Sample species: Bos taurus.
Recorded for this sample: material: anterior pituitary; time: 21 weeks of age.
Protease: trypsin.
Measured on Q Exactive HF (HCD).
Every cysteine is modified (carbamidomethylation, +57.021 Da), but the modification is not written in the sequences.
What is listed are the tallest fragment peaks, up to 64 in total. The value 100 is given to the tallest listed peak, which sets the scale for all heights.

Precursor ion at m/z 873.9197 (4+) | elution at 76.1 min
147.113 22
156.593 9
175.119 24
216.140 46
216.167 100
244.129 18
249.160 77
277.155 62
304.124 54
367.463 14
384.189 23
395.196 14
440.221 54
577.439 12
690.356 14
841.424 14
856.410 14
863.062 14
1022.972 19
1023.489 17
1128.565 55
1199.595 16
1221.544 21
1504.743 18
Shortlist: {"IYYIHTADDEVKMDSFEFQVTDGRNPVFR": "low"}
Observed mass: 3491.650 Da
Peak identities: 175.12 is y1 | 249.16 is a2 | 277.16 is b2 | 440.22 is b3 | 690.36 is b5 | 1022.97 is y17²⁺ | 1221.54 is b10